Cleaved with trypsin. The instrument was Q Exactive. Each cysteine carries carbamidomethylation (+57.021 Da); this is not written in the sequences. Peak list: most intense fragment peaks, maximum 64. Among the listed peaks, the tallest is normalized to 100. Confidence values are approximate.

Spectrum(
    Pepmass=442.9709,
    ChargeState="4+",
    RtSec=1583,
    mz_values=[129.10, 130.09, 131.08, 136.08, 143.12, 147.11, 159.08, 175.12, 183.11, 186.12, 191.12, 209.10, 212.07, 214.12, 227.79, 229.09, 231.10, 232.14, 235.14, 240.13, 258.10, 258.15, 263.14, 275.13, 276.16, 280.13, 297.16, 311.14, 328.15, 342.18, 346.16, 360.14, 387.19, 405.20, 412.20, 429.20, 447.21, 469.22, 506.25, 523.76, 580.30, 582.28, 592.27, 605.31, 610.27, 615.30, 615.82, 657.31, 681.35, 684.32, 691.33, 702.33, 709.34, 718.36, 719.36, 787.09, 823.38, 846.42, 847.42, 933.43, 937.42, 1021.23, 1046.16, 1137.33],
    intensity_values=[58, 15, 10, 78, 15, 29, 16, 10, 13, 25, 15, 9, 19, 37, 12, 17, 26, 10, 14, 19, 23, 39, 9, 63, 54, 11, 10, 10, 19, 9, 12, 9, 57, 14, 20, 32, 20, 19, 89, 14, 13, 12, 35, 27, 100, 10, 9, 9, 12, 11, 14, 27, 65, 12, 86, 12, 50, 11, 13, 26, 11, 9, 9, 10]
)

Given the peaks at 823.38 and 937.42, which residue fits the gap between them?
They sit 114.04 apart, and that matches asparagine (N) (residue mass 114.04).

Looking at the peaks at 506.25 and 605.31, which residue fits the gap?
The separation is 99.06, consistent with valine (V) at residue mass 99.07.

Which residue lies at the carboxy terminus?
The residue is lysine (K).

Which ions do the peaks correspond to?
y1 +K at 147.11, y2 +E at 276.16, y3 +E at 405.20, y4 +T at 506.25, y5 +V at 605.31, y6 +N at 719.36, y10^2 at 580.30, b2 +HH at 275.13, b3 +A at 346.16, b4 +T at 447.21, b5 +Y at 610.27, b6 +V at 709.34, b7 +N at 823.38, b7^2 at 412.20, b8 +N at 937.42, b8^2 at 469.22, y1-H2O at 129.10, y1-NH3 at 130.09, y2-H2O at 258.15, y3-H2O at 387.19, y6-NH3 at 702.33, b3-H2O at 328.15, b4-H2O at 429.20, b5-H2O at 592.27, b6-H2O at 691.33, a5 at 582.28, a6 at 681.35, internal-VN-CO at 186.12, internal-HA at 209.10, internal-VN at 214.12, internal-NN at 229.09, internal-TE at 231.10, internal-YV-CO at 235.14, internal-YV at 263.14, internal-NNL at 342.18, internal-TEE at 360.14, immonium Y at 136.08

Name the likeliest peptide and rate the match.
HHATYVNNLNVTEEK
Estimated probability: 99%

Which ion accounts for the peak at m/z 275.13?
The signal at m/z 275.13 corresponds to b2, namely the first 2 residues (HH), charge 1+.

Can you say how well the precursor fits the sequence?
The deviation from the calculated m/z of 442.9708 is +0.3 ppm.

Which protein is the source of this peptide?
Superoxide dismutase (sod2, A0A8C4HIM3), residues 59 to 73; number of other genes with the same peptide: 1.